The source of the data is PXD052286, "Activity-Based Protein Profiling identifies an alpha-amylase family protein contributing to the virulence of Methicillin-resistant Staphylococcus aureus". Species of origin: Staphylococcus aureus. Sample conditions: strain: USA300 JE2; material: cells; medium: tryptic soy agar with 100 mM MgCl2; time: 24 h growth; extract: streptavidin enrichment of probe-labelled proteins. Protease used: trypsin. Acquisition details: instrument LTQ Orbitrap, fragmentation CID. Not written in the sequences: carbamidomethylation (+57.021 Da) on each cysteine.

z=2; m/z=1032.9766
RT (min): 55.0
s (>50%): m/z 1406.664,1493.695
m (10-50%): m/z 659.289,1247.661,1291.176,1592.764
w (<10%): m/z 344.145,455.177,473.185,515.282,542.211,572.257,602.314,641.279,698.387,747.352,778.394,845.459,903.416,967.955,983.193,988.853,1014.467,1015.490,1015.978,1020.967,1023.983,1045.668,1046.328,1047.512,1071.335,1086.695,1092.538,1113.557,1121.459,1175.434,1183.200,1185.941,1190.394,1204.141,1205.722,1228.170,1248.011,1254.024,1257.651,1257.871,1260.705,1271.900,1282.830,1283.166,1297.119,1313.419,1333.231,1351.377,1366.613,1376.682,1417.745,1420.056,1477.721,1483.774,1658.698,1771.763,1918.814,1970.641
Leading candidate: EDVEVSPFDDSFSGFIFK
Confidence: 0.99
Other contenders: -
Molecular formula: C96H133N19O32; Intensity explained: 52%; Protein: Peptide chain release factor 3 (prfC, Q99V72); Organism: Staphylococcus aureus; Order not fixed by the main ion series: E1-V3, P7-F8, D10-S11, S13-F15, F17-K18
Fragment annotation:
- 698.387: y6
- 845.459: y7 +F
- 1047.512: y9 +DS
- 1406.664: y12 +PFD
- 1493.695: y13 +S
- 747.352: y13^2
- 1592.764: y14 +V
- 344.145: b3 +EDV
- 473.185: b4 +E
- 572.257: b5 +V
- 659.289: b6 +S
- 903.416: b8 +PF
- 1658.698: b15
- 1771.763: b16 +I
- 455.177: b4-18
- 641.279: b6-18